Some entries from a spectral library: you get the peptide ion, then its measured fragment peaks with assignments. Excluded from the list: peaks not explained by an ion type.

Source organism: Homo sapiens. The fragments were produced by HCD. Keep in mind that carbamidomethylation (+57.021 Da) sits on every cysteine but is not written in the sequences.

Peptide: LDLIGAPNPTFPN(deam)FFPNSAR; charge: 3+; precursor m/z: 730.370
120.081, 100 (immonium F)
1050.497, 98 (y(9))
212.102, 85 (internal PN)
544.282, 44 (y(5))
342.203, 44 (b(3))
229.117, 35 (b(2))
333.187, 26 (y(3))
359.171, 24 (internal FPN)
838.414, 21 (y(7))
175.118, 20 (y(1))
184.108, 18 (internal PN-CO)
691.349, 18 (y(6))
525.754, 18 (y(9)^2)
201.122, 16 (a(2))
1197.577, 15 (y(10))
953.448, 14 (y(8))
213.086, 13 (internal PN(deam))
171.113, 10 (internal IG)
Confidence in the match: 95%

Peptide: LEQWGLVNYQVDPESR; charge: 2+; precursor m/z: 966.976
488.246, 100 (y(4))
1107.504, 50 (y(9))
1206.572, 37 (y(10))
1376.679, 35 (y(12))
371.191, 27 (b(3))
603.273, 22 (y(5))
993.461, 18 (y(8))
262.150, 17 (y(2))
830.398, 16 (y(7))
1562.755, 14 (y(13))
243.133, 13 (b(2))
702.339, 12 (y(6))
1319.660, 10 (y(11))
614.292, 9 (b(5))
826.449, 8 (b(7))
215.138, 8 (a(2))
175.119, 8 (y(1))
837.405, 7 (y(14)-NH3^2)
727.381, 7 (b(6))
557.270, 6 (b(4))
357.191, 6 (internal WGL)
836.909, 5 (y(14)-H2O^2)
596.281, 5 (b(5)-H2O)
287.150, 5 (internal QW-CO)
315.144, 4 (internal QW)
Confidence in the match: 99%

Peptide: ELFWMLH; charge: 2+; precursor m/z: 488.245
156.078, 100 (y(1))
120.082, 82 (immonium F)
215.140, 47 (a(2))
159.093, 35 (immonium W)
269.162, 35 (y(2))
334.157, 29 (internal FW)
400.204, 28 (y(3))
110.072, 25 (immonium H)
586.284, 21 (y(4))
306.162, 12 (internal FW-CO)
251.152, 12 (y(2)-H2O)
318.129, 10 (internal WM)
225.125, 8 (b(2)-H2O)
465.198, 7 (internal FWM)
243.135, 7 (b(2))
558.275, 6 (b(4)-H2O)
290.134, 6 (internal WM-CO)
733.349, 5 (y(5))
Confidence in the match: 99%

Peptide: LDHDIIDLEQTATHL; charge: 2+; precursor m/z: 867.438
481.203, 100 (b(4))
594.286, 69 (b(5))
269.160, 53 (y(2))
1140.589, 52 (y(10))
1027.507, 49 (y(9))
366.177, 43 (b(3))
253.092, 39 (internal DH)
753.381, 37 (y(13)^2)
707.372, 34 (b(6))
858.929, 29 (precursor-NH3^2)
1368.693, 26 (y(12))
912.476, 21 (y(8))
370.208, 21 (y(3))
822.399, 20 (b(7))
1253.663, 17 (y(11))
858.432, 16 (precursor-H2O^2)
542.289, 16 (y(5))
653.322, 16 (y(6)-NH3)
348.165, 15 (b(3)-H2O)
799.391, 15 (y(7))
229.117, 14 (b(2))
463.192, 13 (b(4)-H2O)
566.293, 13 (a(5))
1064.527, 12 (b(9))
810.894, 12 (y(14)^2)
Confidence in the match: 99%

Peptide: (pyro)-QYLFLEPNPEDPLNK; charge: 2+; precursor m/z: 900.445
1023.509, 100 (y(9))
388.185, 82 (b(3))
261.158, 67 (y(2))
812.424, 58 (y(7))
535.256, 54 (b(4))
471.293, 50 (y(4))
1152.546, 24 (y(10))
213.086, 20 (internal DP)
553.225, 18 (internal PNPED)
326.168, 13 (internal DPL)
147.113, 11 (y(1))
212.103, 10 (internal PN)
129.102, 10 (y(1)-H2O)
228.133, 10 (internal LN)
1006.481, 9 (y(9)-NH3)
648.337, 9 (b(5))
Confidence in the match: 99%